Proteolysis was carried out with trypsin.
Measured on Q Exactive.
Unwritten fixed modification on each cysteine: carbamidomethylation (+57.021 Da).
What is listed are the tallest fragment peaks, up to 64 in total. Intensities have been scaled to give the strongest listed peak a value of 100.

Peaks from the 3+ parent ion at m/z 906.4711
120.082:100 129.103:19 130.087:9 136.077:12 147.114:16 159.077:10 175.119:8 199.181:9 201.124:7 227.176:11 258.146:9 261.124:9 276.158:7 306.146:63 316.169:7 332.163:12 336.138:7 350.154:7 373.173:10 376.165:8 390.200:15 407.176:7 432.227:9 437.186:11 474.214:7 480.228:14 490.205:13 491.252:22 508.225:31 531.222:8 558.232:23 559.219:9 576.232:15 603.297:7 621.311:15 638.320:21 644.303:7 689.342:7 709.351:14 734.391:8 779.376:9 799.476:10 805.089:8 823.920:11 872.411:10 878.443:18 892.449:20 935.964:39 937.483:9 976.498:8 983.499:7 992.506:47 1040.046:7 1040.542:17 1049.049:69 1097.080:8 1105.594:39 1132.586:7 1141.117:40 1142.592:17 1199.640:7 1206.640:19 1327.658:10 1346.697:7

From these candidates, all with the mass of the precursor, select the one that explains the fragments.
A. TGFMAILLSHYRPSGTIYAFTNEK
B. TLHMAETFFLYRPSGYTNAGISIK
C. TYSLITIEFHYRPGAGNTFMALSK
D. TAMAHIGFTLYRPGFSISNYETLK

The answer is A, TGFMAILLSHYRPSGTIYAFTNEK. Number of matched b and y ions: 23 for A, 1 for B, 1 for C and 1 for D.

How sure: 99%
Matched peaks: 147.114 [y(1)+]; 276.158 [y(2)+]; 390.200 [y(3)+]; 491.252 [y(4)+]; 638.320 [y(5)+]; 709.351 [y(6)+]; 872.411 [y(7)+]; 1327.658 [y(12)+]; 823.920 [y(14)++]; 892.449 [y(15)++]; 935.964 [y(16)++]; 992.506 [y(17)++]; 1049.049 [y(18)++]; 1105.594 [y(19)++]; 1141.117 [y(20)++]; 1206.640 [y(21)++]; 159.077 [b(2)+]; 306.146 [b(3)+]; 437.186 [b(4)+]; 508.225 [b(5)+]; 621.311 [b(6)+]; 734.391 [b(7)+]; 1040.542 [b(19)++]; 129.103 [y(1)-H2O+]; 130.087 [y(1)-NH3+]; 258.146 [y(2)-H2O+]; 373.173 [y(3)-NH3+]; 474.214 [y(4)-NH3+]; 983.499 [y(17)-H2O++]; 1040.046 [y(18)-H2O++]; 1097.080 [y(19)-NH3++]; 1132.586 [y(20)-NH3++]; 603.297 [b(6)-H2O+]; 480.228 [a(5)+]; 199.181 [internal IL-CO]; 201.124 [internal LS]; 227.176 [internal IL]; 316.169 [internal MAI]; 336.138 [internal GFM]; 350.154 [internal FMA]; 407.176 [internal GFMA]; 120.082 [F immonium]; 136.077 [Y immonium]